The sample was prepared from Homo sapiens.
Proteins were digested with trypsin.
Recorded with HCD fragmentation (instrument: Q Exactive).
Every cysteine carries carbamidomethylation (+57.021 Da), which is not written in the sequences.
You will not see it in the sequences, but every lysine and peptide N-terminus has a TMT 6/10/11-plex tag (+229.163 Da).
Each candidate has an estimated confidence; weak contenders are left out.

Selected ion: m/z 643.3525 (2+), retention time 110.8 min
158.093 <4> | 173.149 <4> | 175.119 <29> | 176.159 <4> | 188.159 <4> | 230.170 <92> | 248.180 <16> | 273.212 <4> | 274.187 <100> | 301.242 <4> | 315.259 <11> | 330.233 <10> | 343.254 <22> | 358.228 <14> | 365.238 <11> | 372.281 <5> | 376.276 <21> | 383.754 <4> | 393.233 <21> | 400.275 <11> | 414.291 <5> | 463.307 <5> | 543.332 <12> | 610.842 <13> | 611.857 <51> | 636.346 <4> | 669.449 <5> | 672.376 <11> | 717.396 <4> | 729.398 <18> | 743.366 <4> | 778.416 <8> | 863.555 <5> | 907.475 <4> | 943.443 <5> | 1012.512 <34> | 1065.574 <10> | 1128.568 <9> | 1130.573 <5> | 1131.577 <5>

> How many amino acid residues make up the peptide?
Length: 10 residues.

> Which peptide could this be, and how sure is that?
  LAEEGPADVR (99%)

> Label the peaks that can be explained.
| m/z | ion |
|---|---|
| 274.187 | y(2) |
| 230.170 | intact tag |
| 1012.512 | b(8) |
| 175.119 | y(1) |
| 343.254 | b(1) |
| 729.398 | b(5) |
| 543.332 | b(3) |
| 315.259 | a(1) |
| 672.376 | b(4) |
| 414.291 | b(2) |
| 943.443 | y(9) |
| 743.366 | y(7) |
| 158.093 | y(1)-NH3 |

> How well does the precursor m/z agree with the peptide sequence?
Calculation gives m/z 643.3511, hence an error of +2.2 ppm.